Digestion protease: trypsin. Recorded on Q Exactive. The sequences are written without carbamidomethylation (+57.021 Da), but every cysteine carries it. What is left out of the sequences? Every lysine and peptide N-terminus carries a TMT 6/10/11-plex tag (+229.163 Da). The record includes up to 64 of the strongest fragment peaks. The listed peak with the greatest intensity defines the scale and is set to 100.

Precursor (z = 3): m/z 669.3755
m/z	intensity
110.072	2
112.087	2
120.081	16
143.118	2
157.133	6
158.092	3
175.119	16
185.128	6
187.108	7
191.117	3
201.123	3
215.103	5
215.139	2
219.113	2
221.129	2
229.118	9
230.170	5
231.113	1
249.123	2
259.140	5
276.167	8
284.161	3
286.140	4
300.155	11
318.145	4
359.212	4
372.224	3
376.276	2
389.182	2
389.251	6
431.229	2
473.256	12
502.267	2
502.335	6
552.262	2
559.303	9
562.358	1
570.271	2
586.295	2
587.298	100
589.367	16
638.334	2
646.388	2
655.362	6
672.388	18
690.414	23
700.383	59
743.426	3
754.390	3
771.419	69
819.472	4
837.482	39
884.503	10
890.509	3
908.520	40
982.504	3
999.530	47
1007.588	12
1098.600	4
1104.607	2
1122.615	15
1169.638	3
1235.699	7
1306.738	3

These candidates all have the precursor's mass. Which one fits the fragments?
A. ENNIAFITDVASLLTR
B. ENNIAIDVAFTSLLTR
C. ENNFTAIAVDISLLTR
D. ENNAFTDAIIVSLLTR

The answer is B. The number of matched b and y ions is 12 for A, 21 for B, 8 for C and 8 for D.

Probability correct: 99%
Labelled peaks: {"112.087": "immonium R-NH3", "120.081": "immonium F", "157.133": "internal-IA-CO", "158.092": "y1-NH3", "175.119": "y1", "185.128": "internal-IA", "187.108": "internal-DV-CO", "191.117": "internal-AF-CO", "201.123": "internal-SL", "215.103": "internal-DV", "215.139": "internal-LT", "219.113": "internal-AF", "221.129": "internal-FT-CO", "229.118": "internal-ID", "230.170": "intact tag", "231.113": "internal-FT-H2O", "249.123": "internal-FT", "259.140": "y2-NH3", "276.167": "y2", "286.140": "internal-DVA", "300.155": "internal-AID", "359.212": "b1", "372.224": "y3-NH3", "389.251": "y3", "473.256": "b2", "502.335": "y4", "559.303": "a3", "570.271": "b3-NH3", "587.298": "b3", "589.367": "y5", "672.388": "a4", "690.414": "y6", "700.383": "b4", "743.426": "a5", "754.390": "b5-NH3", "771.419": "b5", "819.472": "y7-H2O", "837.482": "y7", "884.503": "b6", "890.509": "y8-H2O", "908.520": "y8", "982.504": "b7-NH3", "999.530": "b7", "1007.588": "y9", "1098.600": "b8", "1104.607": "y10-H2O", "1122.615": "y10", "1169.638": "b9", "1235.699": "y11", "1306.738": "y12"}